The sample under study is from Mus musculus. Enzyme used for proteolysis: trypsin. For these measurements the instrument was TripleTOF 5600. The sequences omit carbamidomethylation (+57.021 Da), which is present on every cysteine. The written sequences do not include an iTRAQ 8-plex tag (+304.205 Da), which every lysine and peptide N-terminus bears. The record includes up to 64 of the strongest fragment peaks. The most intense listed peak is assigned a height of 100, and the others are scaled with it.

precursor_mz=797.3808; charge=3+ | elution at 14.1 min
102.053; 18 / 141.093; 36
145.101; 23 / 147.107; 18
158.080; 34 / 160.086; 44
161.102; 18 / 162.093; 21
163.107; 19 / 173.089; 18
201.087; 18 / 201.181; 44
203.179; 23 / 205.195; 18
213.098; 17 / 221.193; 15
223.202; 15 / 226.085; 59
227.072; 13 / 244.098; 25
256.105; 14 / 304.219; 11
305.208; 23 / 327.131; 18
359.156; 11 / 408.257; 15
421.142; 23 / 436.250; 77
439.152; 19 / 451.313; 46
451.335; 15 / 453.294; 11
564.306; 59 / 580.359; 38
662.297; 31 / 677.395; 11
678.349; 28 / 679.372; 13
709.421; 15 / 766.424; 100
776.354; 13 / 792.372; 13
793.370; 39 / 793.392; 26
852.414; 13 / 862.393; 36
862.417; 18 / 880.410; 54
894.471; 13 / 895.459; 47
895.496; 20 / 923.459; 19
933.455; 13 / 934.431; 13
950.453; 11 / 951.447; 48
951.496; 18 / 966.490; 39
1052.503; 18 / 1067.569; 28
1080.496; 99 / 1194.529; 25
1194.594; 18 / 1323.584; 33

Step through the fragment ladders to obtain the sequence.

The precursor is at m/z 797.3808, its charge is 3+, and its neutral mass is 2389.121 Da.

Reading from the C-terminal end, the y series starts at water plus a proton (19.018):
y1 451.313: +432.295 = K(+304.21)
y2 580.359: +129.046 = E
y? 766.424: +186.065 = a gap that may be W, or A + D, or E + G (this step gives no order)
y? 895.459: +129.035 = E
y? 966.490: +71.031 = A
Step from the last y ion to MH+: 1423.64 = a stretch that the mass alone does not identify

b series read N-terminus first; origin at a proton (1.007):
b1 436.250: +435.243 = M with the terminal +304.21
b2 564.306: +128.056 = Q
b3 678.349: +114.043 = N
b4 793.392: +115.043 = D
b5 880.410: +87.018 = S
b6 951.447: +71.037 = A
b7 1080.496: +129.049 = E
b8 1194.529: +114.033 = N
b9 1323.584: +129.055 = E

Given the precursor mass, the b ion at 1323.584 and the y ion at 966.490 break bonds that are 101.06 apart: T

What the steps support is MQNDSAENETAE<186.065>EK; they leave the rest open.

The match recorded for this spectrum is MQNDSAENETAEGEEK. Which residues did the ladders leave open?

- GE: calculated 186.064, observed 186.065
Peptide mass: 2389.116 Da (calculated).

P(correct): 0.99
Marked peaks: y4 766.424; b7 1080.496; b1 436.250; b2 564.306; b5 880.410; b6 951.447; y5 895.459; y1 451.313; y6 966.490; y2 580.359; b5-H2O 862.393; b9 1323.584; b3 678.349; y7 1067.569; b4 793.392; b8 1194.529; imm(E) 102.053; int(AE) 201.087; a1 408.257; b6-NH3 934.431; b4-NH3 776.354; a5 852.414; b6-H2O 933.455; int(TAEG) 359.156